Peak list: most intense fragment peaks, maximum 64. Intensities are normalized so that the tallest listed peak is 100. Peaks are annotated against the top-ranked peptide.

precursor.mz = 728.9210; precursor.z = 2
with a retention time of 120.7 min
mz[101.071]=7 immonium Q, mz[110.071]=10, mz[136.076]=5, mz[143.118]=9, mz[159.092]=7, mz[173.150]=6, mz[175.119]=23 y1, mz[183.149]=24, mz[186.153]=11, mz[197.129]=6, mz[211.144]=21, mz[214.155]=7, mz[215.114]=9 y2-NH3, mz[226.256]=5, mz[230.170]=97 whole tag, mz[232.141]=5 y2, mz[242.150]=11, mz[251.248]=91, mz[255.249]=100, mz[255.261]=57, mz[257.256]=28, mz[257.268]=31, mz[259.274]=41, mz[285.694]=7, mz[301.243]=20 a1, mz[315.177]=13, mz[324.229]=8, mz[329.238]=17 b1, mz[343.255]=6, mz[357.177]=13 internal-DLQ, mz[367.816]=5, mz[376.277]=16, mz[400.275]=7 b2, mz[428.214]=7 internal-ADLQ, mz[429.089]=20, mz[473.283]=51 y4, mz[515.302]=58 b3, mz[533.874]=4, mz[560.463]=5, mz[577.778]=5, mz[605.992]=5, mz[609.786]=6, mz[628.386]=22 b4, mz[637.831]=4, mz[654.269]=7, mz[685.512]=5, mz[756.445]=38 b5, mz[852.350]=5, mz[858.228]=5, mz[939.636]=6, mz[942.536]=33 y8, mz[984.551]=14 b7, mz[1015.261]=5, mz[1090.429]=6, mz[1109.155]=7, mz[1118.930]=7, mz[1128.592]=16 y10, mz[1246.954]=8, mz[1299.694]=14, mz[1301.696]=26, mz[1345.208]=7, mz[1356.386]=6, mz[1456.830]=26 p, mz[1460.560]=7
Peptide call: (+229.16)-VADLQIDQLGR (prob. 0.99)
Monoisotopic mass: 1455.8248 Da
Protein match: Prefoldin subunit 1 (A0A3Q2D4U3)
Residues: 29-39
Protein's organism: Cyprinodon variegatus
Measured neutral mass: 1455.827 Da
Residues whose order the peaks leave open: I6-D7, Q8-L9

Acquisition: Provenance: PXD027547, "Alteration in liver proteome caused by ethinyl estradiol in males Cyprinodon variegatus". This sample is of Cyprinodon variegatus origin. Experimental condition: run type: fraction series; material: liver; sex: male; TMT mix: 5 ethinyl estradiol 100 ng/L pools and 5 solvent control (DMSO) pools; time: 7 days exposure. Digested with trypsin. Acquisition instrument: LTQ Orbitrap Elite.